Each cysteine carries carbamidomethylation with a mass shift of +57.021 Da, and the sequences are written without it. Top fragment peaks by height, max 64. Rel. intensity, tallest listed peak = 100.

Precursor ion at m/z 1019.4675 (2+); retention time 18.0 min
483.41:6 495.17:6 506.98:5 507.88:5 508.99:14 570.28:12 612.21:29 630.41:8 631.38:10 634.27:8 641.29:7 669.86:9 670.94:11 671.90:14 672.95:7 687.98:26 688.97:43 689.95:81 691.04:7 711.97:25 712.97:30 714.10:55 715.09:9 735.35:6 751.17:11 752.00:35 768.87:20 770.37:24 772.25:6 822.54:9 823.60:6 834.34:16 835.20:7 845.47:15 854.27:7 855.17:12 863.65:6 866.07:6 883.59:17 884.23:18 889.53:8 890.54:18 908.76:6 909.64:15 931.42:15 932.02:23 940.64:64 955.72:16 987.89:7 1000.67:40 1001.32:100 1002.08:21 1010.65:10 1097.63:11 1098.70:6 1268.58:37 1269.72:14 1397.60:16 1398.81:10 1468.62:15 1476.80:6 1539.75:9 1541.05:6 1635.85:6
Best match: SAPDKAAEGNSTSSTTEQEK
Posterior probability: 99%
Modified residues: none
Elemental formula: C80H132N24O38
Monoisotopic mass: 2036.9134 Da
Precursor error: +3.4 ppm
Bonds covered: 11 of 19
Precursor neutral mass: 2036.920 Da
Cleavage: one end was not made by the enzyme
Stretches of unproven order: S1-A2, P3-D4, G9-N10, S11-T12, T16-K20
Labelled peaks:
570.28 → b_6+
634.27 → y_5+
641.29 → b_7+
735.35 → y_6+
770.37 → b_8+
822.54 → y_7+
823.60 → y_7+ 13C
834.34 → y_16++
909.64 → y_8+
940.64 → y_18++
1097.63 → y_10+
1098.70 → y_10+ 13C
1268.58 → y_12+
1269.72 → y_12+ 13C
1397.60 → y_13+
1468.62 → y_14+
1539.75 → y_15+

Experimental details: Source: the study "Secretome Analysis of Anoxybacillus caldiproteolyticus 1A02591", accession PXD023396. The biological material was derived from Thermaerobacillus caldiproteolyticus. Sample details: strain: 1A02591; material: culture supernatant (secretome); medium: casein medium (0.3% casein, 0.2% yeast extract, artificial seawater, pH 7.5); time: 12 h growth at 55°C; extract: TCA/acetone precipitated proteins, trypsin digest; genome: JAEILW000000000. Digestion protease: trypsin. Note that the data were acquired on LTQ Orbitrap Elite with CID fragmentation. Fragment tolerance: 0.5 m/z.